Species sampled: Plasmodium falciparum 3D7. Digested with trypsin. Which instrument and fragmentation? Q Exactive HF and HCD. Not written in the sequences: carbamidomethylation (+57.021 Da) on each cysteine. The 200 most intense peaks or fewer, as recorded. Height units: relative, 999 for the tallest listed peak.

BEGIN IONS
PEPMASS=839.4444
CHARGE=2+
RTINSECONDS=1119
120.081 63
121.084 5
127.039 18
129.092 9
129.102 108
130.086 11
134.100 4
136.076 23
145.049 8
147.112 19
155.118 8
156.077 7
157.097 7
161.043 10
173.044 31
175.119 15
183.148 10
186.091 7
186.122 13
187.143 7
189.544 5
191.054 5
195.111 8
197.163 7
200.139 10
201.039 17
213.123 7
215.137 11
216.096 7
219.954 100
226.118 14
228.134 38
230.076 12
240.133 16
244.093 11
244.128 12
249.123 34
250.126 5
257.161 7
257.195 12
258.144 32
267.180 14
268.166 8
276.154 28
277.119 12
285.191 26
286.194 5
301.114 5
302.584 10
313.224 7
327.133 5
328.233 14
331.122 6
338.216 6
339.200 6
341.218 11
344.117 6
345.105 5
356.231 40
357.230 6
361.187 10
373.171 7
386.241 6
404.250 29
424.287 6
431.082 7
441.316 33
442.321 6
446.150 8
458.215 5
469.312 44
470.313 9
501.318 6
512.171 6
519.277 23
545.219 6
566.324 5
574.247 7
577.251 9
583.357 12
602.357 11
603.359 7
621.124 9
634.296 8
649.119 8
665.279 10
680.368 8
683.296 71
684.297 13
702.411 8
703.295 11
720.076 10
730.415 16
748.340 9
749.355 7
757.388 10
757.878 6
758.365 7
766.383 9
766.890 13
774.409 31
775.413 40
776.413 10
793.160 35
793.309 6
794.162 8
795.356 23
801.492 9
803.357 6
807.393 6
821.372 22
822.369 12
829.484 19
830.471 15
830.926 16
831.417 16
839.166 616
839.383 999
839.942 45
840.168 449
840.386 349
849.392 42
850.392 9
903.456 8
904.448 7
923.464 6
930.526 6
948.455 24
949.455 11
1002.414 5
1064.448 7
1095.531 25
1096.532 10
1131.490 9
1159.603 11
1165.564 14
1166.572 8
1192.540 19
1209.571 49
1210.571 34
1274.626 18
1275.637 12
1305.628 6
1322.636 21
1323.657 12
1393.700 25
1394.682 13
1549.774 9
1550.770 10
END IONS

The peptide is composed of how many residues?
Number of residues: 15.

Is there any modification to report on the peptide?
None.

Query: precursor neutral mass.
1676.874 Da = 2 × (m/z − 1.00728).

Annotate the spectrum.
147.11	y1
276.15	y2
404.25	y3
519.28	y4
634.30	y5
748.34	y6
849.39	y7
948.46	y8
1095.53	y9
1209.57	y10
1322.64	y11
1393.70	y12
1549.77	y14
186.12	b2
285.19	b3
356.23	b4
469.31	b5
583.36	b6
730.42	b7
829.48	b8
930.53	b9
1159.60	b11
1274.63	b12
766.38	b14++
129.10	y1-H2O
130.09	y1-NH3
258.14	y2-H2O
386.24	y3-H2O
1192.54	y10-NH3
1305.63	y11-NH3
766.89	y14-NH3++
267.18	b3-H2O
268.17	b3-NH3
338.22	b4-H2O
339.20	b4-NH3
566.32	b6-NH3
757.39	b14-H2O++
757.88	b14-NH3++
257.20	a3
328.23	a4
441.32	a5
801.49	a8
830.93	parent-NH3++
228.13	int. GVA
331.12	int. TND
341.22	int. GVAI
345.11	int. NDD
361.19	int. NFV
373.17	int. DKE
446.15	int. TNDD
120.08	Imm-F
121.08	Imm-F iso1
286.19	b3 iso1
442.32	a5 iso1
470.31	b5 iso1
850.39	y7 iso1
949.46	y8 iso1
1096.53	y9 iso1
1210.57	y10 iso1
1275.64	b12 iso1
1550.77	y14 iso1

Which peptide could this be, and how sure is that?
1) KGVAINFVTNDDKEK (very strong, 99%)

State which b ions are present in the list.
b2, b3, b4, b5, b6, b7, b8, b9, b11, b12 and b14.

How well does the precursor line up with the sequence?
Error in ppm: +0.5 (calculated m/z 839.4440).